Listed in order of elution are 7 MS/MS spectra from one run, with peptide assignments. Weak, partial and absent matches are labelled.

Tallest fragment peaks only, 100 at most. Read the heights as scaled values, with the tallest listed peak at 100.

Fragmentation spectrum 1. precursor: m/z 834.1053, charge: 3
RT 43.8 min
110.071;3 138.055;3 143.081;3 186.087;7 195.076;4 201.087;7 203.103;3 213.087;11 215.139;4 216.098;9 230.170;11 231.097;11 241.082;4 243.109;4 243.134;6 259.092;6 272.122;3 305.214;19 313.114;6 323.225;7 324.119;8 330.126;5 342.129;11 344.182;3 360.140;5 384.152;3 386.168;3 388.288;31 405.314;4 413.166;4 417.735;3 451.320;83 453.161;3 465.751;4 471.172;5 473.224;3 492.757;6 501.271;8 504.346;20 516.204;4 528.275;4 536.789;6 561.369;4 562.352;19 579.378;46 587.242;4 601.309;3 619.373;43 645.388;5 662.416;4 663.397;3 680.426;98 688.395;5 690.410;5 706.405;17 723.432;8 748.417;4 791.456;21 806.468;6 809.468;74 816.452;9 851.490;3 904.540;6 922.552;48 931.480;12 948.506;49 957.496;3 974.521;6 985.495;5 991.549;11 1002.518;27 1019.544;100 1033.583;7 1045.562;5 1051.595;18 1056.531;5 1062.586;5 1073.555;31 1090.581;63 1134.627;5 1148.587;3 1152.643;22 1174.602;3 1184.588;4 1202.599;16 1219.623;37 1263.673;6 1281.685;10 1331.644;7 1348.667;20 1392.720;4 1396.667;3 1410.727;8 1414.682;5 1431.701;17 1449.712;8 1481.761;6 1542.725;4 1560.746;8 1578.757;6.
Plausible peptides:
#1 [TMTpro]-KADSQNAAEETELETQK[TMTpro] (0.55)
#2 K[TMTpro]ADSQNAAEETELETQK[TMTpro] (0.45)
Too few site-determining ions to place the modification firmly.
Interpreted peaks (first sequence): y1 451.32, y2 579.38, y3 680.43, y4 809.47, y5 922.55, y6 1051.60, y7 1152.64, y8 1281.69, y9 1410.73, y10 1481.76, b2 504.35, b3 619.37, b4 706.41, b5++ 417.74, b6 948.51, b7 1019.54, b8 1090.58, b9 1219.62, b10 1348.67, b11 1449.71, b12 1578.76, y2-H2O 561.37, y2-NH3 562.35, y3-H2O 662.42, y3-NH3 663.40, y4-H2O 791.46, y5-H2O 904.54, y6-H2O 1033.58, y7-H2O 1134.63, y8-H2O 1263.67, y9-H2O 1392.72, b4-H2O 688.40, b5-H2O 816.45, b6-NH3 931.48, b6-H2O++ 465.75, b7-NH3 1002.52, b7-H2O++ 501.27, b8-NH3 1073.56, b8-H2O++ 536.79, b9-NH3 1202.60, b9-H2O++ 601.31, b10-NH3 1331.64, b11-H2O 1431.70, b12-H2O 1560.75, a1 405.31, a7 991.55, a8 1062.59, internal AA 143.08, internal NA 186.09, internal AE 201.09, internal ET-CO 203.10, internal ET-H2O 213.09, internal EL-CO 215.14, internal SQ 216.10, internal ET 231.10, internal EE-H2O 241.08, internal QN 243.11, internal EL 243.13, internal EE 259.09, internal AAE 272.12, internal EET-H2O 342.13, internal TEL 344.18, internal EET 360.14, internal NAAE 386.17, internal ETEL 473.22, intact tag 305.21

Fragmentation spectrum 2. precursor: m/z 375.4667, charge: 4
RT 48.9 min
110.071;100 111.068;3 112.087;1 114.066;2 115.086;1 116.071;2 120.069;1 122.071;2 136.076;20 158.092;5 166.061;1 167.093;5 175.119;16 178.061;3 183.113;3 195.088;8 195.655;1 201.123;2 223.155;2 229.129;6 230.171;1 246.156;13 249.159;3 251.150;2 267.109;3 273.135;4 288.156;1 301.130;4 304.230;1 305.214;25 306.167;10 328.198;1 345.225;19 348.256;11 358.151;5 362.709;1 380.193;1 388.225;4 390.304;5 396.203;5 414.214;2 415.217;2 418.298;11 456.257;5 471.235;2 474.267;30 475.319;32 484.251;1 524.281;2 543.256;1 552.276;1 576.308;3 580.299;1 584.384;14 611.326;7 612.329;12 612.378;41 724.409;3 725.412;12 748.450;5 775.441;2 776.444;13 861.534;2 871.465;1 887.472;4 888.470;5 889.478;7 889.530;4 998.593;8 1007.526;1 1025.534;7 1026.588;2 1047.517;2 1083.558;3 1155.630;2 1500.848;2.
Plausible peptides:
#1 [TMTpro]-LGHYLHEVAR (0.99)
Mods: a TMTpro tag on the N-terminus
Calculated monoisotopic mass: 1497.8377 Da
Precursor error: +0.0 ppm
Matched intensity: 74%
Bonds covered: 9 of 9
Interpreted peaks: y1 175.12, y2 246.16, y3 345.23, y4 474.27, y5 611.33, y5++ 306.17, y6 724.41, y6++ 362.71, y7 887.47, b1 418.30, b2 475.32, b3 612.38, b4 775.44, b4++ 388.23, y1-NH3 158.09, y2-NH3 229.13, y3-NH3 328.20, y4-H2O 456.26, a1 390.30, a3 584.38, internal GH-CO 167.09, internal GH 195.09, internal LH-CO 223.16, internal LH 251.15, internal HE 267.11, internal HY-CO 273.14, internal HY 301.13, internal GHY 358.15, internal LHE 380.19, internal HYL 414.21, internal GHYL 471.24, internal YLHE 543.26, immonium H 110.07, immonium R-NH3 112.09, immonium Y 136.08, intact tag 305.21

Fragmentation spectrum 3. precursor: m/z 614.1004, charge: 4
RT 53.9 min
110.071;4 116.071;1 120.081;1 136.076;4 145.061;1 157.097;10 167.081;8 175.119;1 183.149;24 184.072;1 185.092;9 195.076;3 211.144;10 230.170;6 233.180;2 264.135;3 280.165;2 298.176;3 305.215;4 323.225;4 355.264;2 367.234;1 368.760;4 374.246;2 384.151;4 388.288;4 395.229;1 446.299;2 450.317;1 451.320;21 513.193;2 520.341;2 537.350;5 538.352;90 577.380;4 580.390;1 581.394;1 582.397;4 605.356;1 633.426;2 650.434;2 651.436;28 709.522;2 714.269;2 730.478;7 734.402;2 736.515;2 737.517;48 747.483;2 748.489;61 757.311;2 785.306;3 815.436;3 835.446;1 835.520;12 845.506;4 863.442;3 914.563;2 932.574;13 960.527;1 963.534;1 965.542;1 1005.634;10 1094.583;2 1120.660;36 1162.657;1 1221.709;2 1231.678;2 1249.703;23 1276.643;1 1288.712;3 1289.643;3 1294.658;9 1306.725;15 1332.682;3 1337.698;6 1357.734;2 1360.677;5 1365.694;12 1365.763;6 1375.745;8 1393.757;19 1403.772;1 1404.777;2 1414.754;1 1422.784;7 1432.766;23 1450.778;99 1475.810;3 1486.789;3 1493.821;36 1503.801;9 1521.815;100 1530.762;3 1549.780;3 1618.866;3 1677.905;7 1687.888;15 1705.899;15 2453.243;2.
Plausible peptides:
#1 [TMTpro]-K[TMTpro]PGNN[Deamidated]EGSGAPSPLSK[TMTpro] (0.98)
Mods: a TMTpro tag on the N-terminus, a TMTpro tag on K1, deamidation on N5 and a TMTpro tag on K16
Calculated monoisotopic mass: 2452.3743 Da
Precursor error: -0.8 ppm
Matched intensity: 84%
Bonds covered: 14 of 15
Interpreted peaks: y1 451.32, y2 538.35, y3 651.44, y4 748.49, y5 835.52, y6 932.57, b1 737.52, b3++ 446.30, b4 1005.63, b5 1120.66, b6 1249.70, b7 1306.73, b8 1393.76, b9 1450.78, b10 1521.82, b11 1618.87, b12 1705.90, y2-H2O 520.34, y3-H2O 633.43, y4-H2O 730.48, y6-H2O 914.56, b7-H2O 1288.71, b8-H2O 1375.75, b9-H2O 1432.77, b10-H2O 1503.80, b12-H2O 1687.89, a1 709.52, a6 1221.71, a8 1365.76, a9 1422.78, a10 1493.82, a12 1677.91, internal GS 145.06, internal PS-CO 157.10, internal PS-H2O 167.08, internal PL-CO 183.15, internal PS 185.09, internal PL 211.14, internal SPL-H2O 280.17, internal SPL 298.18, internal PGNN[Deamidated] 384.15, internal PSPL 395.23, internal PGNN[Deamidated]E 513.19, intact tag 305.22

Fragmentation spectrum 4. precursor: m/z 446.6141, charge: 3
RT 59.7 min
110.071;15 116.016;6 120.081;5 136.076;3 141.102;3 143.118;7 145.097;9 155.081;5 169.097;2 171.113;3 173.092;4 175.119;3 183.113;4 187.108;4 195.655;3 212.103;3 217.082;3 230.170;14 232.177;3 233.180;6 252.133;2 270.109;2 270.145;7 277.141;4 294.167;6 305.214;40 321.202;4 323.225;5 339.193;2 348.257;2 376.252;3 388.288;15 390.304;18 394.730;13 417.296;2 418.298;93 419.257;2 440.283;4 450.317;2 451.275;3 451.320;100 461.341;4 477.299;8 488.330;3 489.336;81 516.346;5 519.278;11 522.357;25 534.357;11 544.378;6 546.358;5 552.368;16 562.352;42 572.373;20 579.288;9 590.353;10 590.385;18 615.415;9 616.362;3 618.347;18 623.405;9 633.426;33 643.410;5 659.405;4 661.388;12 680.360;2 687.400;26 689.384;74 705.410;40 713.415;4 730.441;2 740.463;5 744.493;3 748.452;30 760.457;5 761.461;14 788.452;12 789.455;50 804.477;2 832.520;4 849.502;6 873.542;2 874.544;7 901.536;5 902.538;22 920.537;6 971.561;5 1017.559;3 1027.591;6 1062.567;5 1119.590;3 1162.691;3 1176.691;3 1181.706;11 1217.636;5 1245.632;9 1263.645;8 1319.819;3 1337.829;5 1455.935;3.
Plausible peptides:
#1 [TMTpro]-LATDVT[Dehydrated]K[TMTpro] (0.90)
Mods: a TMTpro tag on the N-terminus, dehydration on T6 and a TMTpro tag on K7
Calculated monoisotopic mass: 1336.8211 Da
Precursor error: -0.5 ppm
Matched intensity: 48%
Bonds covered: 6 of 6
Interpreted peaks: y1 451.32, y2 534.36, y3 633.43, y4 748.45, y5 849.50, y6 920.54, b1 418.30, b2 489.34, b3 590.39, b4 705.41, b5 804.48, y2-H2O 516.35, y3-H2O 615.42, y4-H2O 730.44, b3-H2O 572.37, b4-H2O 687.40, a1 390.30, a2 461.34, precursor 1337.83, internal AT-CO 145.10, internal AT-H2O 155.08, internal AT 173.09, internal VT[Dehydrated] 183.11, internal TD 217.08, intact tag 305.21

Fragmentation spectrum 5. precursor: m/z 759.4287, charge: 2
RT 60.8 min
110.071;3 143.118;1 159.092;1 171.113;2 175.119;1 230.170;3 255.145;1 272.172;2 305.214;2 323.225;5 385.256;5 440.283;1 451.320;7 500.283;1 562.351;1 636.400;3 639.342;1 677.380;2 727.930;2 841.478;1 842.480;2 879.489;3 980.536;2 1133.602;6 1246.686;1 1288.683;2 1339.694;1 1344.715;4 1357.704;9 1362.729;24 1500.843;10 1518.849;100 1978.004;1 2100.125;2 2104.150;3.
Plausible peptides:
#1 EK[TMTpro]DVLEDIPR (0.90)
Mods: a TMTpro tag on K2
Calculated monoisotopic mass: 1516.8422 Da
Precursor error: +0.5 ppm
Matched intensity: 11%
Bonds covered: 6 of 9
Interpreted peaks: y1 175.12, y2 272.17, y3 385.26, y4 500.28, y7 841.48, b2 562.35, b3 677.38, b7 1133.60, b8 1246.69, y2-NH3 255.15, intact tag 305.21

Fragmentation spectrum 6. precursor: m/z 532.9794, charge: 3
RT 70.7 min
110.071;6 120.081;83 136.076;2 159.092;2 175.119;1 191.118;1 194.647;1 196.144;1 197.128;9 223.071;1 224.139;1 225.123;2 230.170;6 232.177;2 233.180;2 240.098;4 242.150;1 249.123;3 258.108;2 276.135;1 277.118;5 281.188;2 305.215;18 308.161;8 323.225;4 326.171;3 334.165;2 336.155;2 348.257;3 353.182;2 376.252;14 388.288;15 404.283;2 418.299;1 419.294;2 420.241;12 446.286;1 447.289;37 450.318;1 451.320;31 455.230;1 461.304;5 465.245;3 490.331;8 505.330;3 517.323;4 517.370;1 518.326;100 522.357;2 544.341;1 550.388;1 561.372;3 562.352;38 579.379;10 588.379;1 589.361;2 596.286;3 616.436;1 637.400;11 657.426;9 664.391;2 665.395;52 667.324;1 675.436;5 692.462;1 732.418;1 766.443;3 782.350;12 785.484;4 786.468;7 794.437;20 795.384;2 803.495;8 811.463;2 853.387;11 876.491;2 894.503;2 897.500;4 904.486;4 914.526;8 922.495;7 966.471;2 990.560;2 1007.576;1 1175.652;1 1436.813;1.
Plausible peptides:
#1 [TMTpro]-AAAFEQLQ[Ammonia-loss]K[TMTpro] (0.65)
Interpreted peaks: y1 451.32, y2 562.35, y3 675.44, y4 803.50, b1 376.25, b2 447.29, b3 518.33, b4 665.40, b5 794.44, b6 922.50, y2-H2O 544.34, y3-H2O 657.43, y4-H2O 785.48, y4-NH3 786.47, y5-H2O 914.53, b6-H2O 904.49, a1 348.26, a2 419.29, a3 490.33, a4 637.40, a5 766.44, a6 894.50, internal LQ[Ammonia-loss]-CO 197.13, internal LQ[Ammonia-loss] 225.12, internal EQ-H2O 240.10, internal QL 242.15, internal FE-CO 249.12, internal EQ 258.11, internal FE 277.12, internal QLQ[Ammonia-loss] 353.18, immonium F 120.08, intact tag 305.22

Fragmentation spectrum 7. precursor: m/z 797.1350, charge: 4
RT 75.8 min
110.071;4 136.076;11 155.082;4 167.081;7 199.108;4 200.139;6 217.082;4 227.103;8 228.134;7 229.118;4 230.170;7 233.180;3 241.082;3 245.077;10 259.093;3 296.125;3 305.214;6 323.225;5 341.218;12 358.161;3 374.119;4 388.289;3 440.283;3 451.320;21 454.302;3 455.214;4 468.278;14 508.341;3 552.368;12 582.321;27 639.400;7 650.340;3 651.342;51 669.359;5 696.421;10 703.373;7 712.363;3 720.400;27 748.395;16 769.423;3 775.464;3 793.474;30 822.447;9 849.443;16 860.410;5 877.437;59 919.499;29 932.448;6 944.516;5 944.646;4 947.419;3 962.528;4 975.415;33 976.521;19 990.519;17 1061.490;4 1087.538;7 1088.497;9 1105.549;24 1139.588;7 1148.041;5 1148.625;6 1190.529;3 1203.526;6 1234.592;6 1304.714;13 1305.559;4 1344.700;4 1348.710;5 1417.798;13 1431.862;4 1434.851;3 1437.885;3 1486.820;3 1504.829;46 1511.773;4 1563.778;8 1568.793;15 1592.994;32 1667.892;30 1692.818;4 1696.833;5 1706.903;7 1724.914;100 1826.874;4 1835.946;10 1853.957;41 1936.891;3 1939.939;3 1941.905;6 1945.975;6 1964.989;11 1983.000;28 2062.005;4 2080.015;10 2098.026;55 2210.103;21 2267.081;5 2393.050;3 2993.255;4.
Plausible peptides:
#1 [TMTpro]-YNS[Phospho]PELDEEGYSIRPEEPGSTK[TMTpro] (0.95)
Mods: a TMTpro tag on the N-terminus, phosphorylation on S3 and a TMTpro tag on K22
Calculated monoisotopic mass: 3184.5099 Da
Precursor error: +0.3 ppm
Matched intensity: 68%
Bonds covered: 16 of 21
Interpreted peaks: y1 451.32, y2 552.37, y3 639.40, y4 696.42, y5 793.47, y9 1304.71, y10 1417.80, y11 1504.83, y12 1667.89, y13 1724.91, y14 1853.96, y15 1983.00, y16 2098.03, b1 468.28, b2 582.32, b5 975.42, b6 1088.50, b7 1203.53, b17 2393.05, y5-H2O 775.46, y11-H2O 1486.82, y13-H2O 1706.90, y14-H2O 1835.95, y15-H2O 1964.99, y16-H2O 2080.02, b3-H3PO4 651.34, b4-H3PO4 748.40, b5-H3PO4 877.44, b6-H3PO4 990.52, b7-H3PO4 1105.55, b8-H3PO4 1234.59, b14-H3PO4 1939.94, b17-H3PO4++ 1148.04, a1 440.28, a5 947.42, internal PG 155.08, internal PE-CO 199.11, internal DE-CO 217.08, internal PE 227.10, internal LD 229.12, internal EE-H2O 241.08, internal DE 245.08, internal EE 259.09, internal ELD 358.16, internal DEE 374.12, internal PELD 455.21, immonium Y 136.08, intact tag 305.21

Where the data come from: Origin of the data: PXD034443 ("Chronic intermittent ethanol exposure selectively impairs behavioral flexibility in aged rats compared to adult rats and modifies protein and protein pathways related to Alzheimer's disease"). The sample is from Rattus norvegicus. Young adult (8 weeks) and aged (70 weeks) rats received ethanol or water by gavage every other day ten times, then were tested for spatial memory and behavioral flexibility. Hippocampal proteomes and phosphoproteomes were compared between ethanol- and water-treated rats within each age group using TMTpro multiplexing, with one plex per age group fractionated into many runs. Sample details: material: hippocampus; time: young adult (8 weeks old at start); tmt mix: ethanol gavage and water gavage rats; fraction: 7. Proteolysis was carried out with trypsin. Instrument = Q Exactive HF.